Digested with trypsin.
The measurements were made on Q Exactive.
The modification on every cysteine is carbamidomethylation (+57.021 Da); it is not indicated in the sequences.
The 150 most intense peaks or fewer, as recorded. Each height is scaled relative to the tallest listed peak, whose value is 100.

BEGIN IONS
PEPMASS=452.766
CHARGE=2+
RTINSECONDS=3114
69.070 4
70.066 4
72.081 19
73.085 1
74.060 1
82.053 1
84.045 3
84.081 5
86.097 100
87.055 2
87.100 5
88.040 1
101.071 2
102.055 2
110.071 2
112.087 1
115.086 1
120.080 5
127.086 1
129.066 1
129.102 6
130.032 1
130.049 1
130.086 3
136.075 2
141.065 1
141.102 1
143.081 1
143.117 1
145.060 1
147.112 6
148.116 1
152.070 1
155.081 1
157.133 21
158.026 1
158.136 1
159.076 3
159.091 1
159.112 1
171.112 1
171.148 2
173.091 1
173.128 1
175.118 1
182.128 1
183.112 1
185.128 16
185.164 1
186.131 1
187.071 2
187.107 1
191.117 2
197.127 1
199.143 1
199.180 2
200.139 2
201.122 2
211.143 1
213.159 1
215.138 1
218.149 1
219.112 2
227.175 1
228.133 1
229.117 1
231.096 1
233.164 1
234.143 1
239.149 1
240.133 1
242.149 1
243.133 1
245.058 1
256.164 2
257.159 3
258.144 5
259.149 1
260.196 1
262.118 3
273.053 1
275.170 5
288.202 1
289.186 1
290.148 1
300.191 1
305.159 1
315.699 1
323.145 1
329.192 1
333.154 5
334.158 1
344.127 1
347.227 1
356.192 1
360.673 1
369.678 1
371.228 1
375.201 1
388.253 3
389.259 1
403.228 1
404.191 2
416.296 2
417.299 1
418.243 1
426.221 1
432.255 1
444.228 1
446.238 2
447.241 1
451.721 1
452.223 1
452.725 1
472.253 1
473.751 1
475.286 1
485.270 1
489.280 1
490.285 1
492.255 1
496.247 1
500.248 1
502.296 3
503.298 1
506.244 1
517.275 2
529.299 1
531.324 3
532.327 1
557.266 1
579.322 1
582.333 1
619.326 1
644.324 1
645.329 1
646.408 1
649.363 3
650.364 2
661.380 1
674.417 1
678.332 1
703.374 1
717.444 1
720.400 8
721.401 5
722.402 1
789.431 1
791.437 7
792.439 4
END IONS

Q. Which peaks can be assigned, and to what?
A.
| m/z | ion |
|---|---|
| 84.045 | imm. Q-NH3 |
| 84.081 | imm. K-NH3 |
| 86.097 | imm. L/I |
| 87.055 | imm. N |
| 87.100 | imm. L/I isotope |
| 101.071 | imm. Q |
| 115.086 | internal-AA-CO |
| 120.080 | imm. F |
| 129.102 | y1-H2O |
| 130.086 | y1-NH3 |
| 143.081 | internal-AA |
| 147.112 | y1 |
| 148.116 | y1 isotope |
| 157.133 | a2 |
| 158.136 | a2 isotope |
| 185.128 | b2 |
| 186.131 | b2 isotope |
| 191.117 | internal-AF-CO |
| 200.139 | internal-NI-CO |
| 219.112 | internal-AF |
| 228.133 | internal-NI |
| 242.149 | internal-IQ |
| 256.164 | b3 |
| 257.159 | y2-H2O |
| 258.144 | y2-NH3 |
| 259.149 | y2-NH3 isotope |
| 262.118 | internal-FN |
| 275.170 | y2 |
| 290.148 | internal-AAF |
| 333.154 | internal-AFN |
| 334.158 | internal-AFN isotope |
| 356.192 | internal-NIQ |
| 371.228 | y3-NH3 |
| 375.201 | internal-FNI |
| 388.253 | y3 |
| 389.259 | y3 isotope |
| 403.228 | b4 |
| 404.191 | internal-AAFN |
| 446.238 | internal-AFNI |
| 447.241 | internal-AFNI isotope |
| 485.270 | y4-NH3 |
| 489.280 | a5 |
| 500.248 | b5-NH3 |
| 502.296 | y4 |
| 503.298 | y4 isotope |
| 517.275 | b5 |
| 649.363 | y5 |
| 650.364 | y5 isotope |
| 703.374 | y6-NH3 |
| 720.400 | y6 |
| 721.401 | y6 isotope |
| 722.402 | y6 2nd isotope |
| 791.437 | y7 |
| 792.439 | y7 isotope |

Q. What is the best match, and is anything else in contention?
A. IAAFNIQK
Confidence in the match: high, 99%

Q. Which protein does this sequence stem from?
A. Deoxyribonuclease 1 like 4, tandem duplicate 1 (dnase1l4.1, A0A671UKQ4), residues 3 to 10.